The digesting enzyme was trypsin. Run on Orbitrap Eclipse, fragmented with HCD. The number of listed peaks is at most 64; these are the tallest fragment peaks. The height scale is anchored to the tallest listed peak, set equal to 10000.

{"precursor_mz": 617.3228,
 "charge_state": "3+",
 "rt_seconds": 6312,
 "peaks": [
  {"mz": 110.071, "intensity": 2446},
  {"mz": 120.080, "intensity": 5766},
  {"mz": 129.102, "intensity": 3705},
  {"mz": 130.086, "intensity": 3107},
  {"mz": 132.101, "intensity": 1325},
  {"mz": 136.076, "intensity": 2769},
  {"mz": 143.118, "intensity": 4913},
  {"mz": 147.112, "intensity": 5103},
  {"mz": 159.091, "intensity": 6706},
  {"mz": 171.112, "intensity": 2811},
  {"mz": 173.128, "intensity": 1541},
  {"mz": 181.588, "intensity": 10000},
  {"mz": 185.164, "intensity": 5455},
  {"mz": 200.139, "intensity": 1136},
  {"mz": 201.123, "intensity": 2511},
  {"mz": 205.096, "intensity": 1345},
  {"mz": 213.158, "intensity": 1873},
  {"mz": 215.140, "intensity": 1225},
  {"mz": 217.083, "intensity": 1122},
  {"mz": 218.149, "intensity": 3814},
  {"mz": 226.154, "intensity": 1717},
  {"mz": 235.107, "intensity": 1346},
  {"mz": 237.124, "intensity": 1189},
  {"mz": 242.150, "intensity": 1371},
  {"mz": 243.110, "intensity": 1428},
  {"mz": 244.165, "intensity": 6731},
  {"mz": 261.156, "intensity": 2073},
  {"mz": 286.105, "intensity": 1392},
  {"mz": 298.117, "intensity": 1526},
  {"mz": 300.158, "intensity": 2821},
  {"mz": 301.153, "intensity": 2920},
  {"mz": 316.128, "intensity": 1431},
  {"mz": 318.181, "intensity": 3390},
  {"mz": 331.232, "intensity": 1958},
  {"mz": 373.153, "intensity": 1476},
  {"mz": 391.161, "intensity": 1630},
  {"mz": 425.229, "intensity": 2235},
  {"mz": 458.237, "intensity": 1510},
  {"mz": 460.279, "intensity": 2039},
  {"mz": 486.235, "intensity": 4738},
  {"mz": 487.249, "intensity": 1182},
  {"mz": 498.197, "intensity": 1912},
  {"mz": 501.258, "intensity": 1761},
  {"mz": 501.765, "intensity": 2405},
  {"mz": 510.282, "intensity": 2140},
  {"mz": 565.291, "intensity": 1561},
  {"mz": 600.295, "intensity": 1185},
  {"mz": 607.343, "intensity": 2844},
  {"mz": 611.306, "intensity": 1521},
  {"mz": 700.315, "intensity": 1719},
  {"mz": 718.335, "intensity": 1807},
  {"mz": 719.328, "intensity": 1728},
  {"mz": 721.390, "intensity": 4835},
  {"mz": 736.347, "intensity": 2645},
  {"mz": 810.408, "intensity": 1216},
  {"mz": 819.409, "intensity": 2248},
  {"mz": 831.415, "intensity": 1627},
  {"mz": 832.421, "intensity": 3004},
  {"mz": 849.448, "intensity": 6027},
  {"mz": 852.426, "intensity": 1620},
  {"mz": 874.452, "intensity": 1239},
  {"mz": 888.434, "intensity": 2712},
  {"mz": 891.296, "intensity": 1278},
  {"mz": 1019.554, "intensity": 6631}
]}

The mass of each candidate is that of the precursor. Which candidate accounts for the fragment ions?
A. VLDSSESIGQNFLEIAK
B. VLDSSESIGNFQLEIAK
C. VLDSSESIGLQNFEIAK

C, sequence VLDSSESIGLQNFEIAK. The b and y ion matches total 11 for A, 11 for B and 15 for C.

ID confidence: confident
Peak identities: [(120.080, "F immonium"), (129.102, "y1-H2O"), (130.086, "y1-NH3"), (143.118, "int(IG-CO)"), (147.112, "y1"), (171.112, "int(IG)"), (185.164, "a2"), (200.139, "y2-H2O"), (201.123, "y2-NH3"), (213.158, "b2"), (217.083, "int(SE)"), (218.149, "y2"), (242.150, "int(LQ)"), (243.110, "int(QN)"), (331.232, "y3"), (373.153, "int(NFE-H2O)"), (391.161, "int(NFE)"), (425.229, "y7++"), (460.279, "y4"), (501.765, "y9-NH3++"), (510.282, "y9++"), (607.343, "y5"), (700.315, "b7-H2O"), (718.335, "b7"), (721.390, "y6"), (810.408, "y15-H2O++"), (819.409, "y15++"), (831.415, "b8"), (832.421, "y7-NH3"), (849.448, "y7"), (888.434, "b9"), (1019.554, "y9")]